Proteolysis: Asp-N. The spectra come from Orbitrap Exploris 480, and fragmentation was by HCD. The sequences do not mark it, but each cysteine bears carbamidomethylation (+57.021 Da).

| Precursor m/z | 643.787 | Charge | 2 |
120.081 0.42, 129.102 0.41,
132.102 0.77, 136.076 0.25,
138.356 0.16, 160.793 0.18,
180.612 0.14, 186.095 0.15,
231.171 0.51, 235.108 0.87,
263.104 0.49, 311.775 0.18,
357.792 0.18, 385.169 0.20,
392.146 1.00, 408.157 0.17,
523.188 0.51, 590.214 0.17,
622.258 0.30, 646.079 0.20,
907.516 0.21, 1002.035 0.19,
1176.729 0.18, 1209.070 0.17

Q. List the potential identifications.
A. DFEMVSESMVL
P(correct): 99%

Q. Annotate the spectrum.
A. b3 at 392.146, a2 at 235.108, y1 at 132.102, b4 at 523.188, y2 at 231.171, b2 at 263.104, imm. F at 120.081, b5 at 622.258, FEM internal at 408.157

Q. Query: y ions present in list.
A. y1 and y2.

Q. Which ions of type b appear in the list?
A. b2, b3, b4 and b5.

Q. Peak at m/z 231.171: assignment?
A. Ion: y2. m/z: 231.171. Corresponds to the last 2 residues (VL), charge 1+.

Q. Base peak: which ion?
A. The signal at m/z 392.146 is annotated b3: the first 3 residues (DFE), charge 1+.